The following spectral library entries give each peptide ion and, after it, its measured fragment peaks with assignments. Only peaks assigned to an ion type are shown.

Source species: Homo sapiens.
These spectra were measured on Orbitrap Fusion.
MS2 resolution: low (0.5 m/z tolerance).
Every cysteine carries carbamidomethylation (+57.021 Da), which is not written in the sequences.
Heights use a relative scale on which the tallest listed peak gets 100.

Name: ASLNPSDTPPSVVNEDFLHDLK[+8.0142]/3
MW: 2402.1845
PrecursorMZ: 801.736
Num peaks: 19
159.1 23 b2
254.1 23 b3-18
268.2 13 y2
383.1 20 y3
520.3 15 y4
761.1 12 y13^2+
780.4 12 y6
809.6 100 y14^2+
895.4 12 y7
1009.6 21 y18^2+
1024.5 9 y8
1138.5 30 y9
1139.6 17 y9 M+1
1237.5 20 y10
1238.6 15 y10 M+1
1520.7 18 y13
1521.7 16 y13 M+1
1617.8 20 y14
1618.7 13 y14 M+1
Match confidence: firm

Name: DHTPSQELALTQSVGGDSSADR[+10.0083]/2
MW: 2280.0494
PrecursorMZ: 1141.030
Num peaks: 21
185.1 20 y1
253.1 47 b2
354.1 33 b3
545.3 22 y5
774.2 17 y8
960.3 21 y10
1071.5 17 y11-17
1074.6 23 b10-18 or y21-18^2+
1088.4 14 y11
1092.5 26 b10
1093.5 18 b10 M+1
1132.2 32 precursor-18^2+
1165.5 16 a11
1189.5 100 y12
1190.4 64 y12 M+1
1302.5 16 y13
1303.5 13 y13 M+1
1373.5 19 y14
1374.6 14 y14 M+1
1927.7 23 y19
1928.7 19 y19 M+1
Match confidence: firm

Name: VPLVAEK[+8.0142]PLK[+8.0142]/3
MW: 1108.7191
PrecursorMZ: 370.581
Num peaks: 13
137.1 100 y1-18
155.1 54 y1
169.0 6 a2
183.1 91 y3^2+
211.1 49 y5^3+
268.2 34 y2
310.2 13 b3
347.3 10 y3-18
365.2 58 y3
366.2 9 y3 M+1
501.3 14 y4
701.4 22 y6
800.4 16 y7
Match confidence: firm

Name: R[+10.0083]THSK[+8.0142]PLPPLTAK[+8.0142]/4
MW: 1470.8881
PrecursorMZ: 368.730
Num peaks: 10
137.1 100 y1-18
155.1 60 y1
203.1 19 b3^2+
226.2 32 y2
327.2 41 y3
363.2 28 b6^2+
419.9 21 b7^2+
492.3 25 b4
537.3 25 y5
628.3 20 b5
Match confidence: firm

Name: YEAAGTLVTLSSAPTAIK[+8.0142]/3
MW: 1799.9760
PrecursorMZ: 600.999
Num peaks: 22
155.1 18 y1
265.1 46 a2
268.2 14 y2
293.1 35 b2
339.2 21 y3
364.1 16 b3
537.3 82 y5
538.3 20 y5 M+1
575.2 23 b6-18
593.2 14 b6
608.3 27 y6
688.3 30 b7-18
689.3 14 b7-18 M+1
695.4 53 y7
696.4 18 y7 M+1
706.3 17 b7
782.4 100 y8
783.4 39 y8 M+1
895.4 24 y9
896.4 16 y9 M+1
996.5 29 y10
997.5 16 y10 M+1
Match confidence: firm

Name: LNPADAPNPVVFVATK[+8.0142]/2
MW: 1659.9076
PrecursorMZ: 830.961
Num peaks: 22
155.1 14 y1
211.1 11 b2-17
228.1 27 b2
256.2 12 y2
327.2 32 y3
408.2 13 y4-18
426.2 11 y4
573.4 24 y5
672.4 12 y6
717.6 25 y14^2+
753.4 9 y7-18
868.5 40 y8
869.4 18 y8 M+1
982.5 12 y9
1079.6 100 y10
1080.6 62 y10 M+1
1150.6 22 y11
1151.6 13 y11 M+1
1265.6 24 y12
1266.6 18 y12 M+1
1433.7 10 y14
1434.7 10 y14 M+1
Match confidence: firm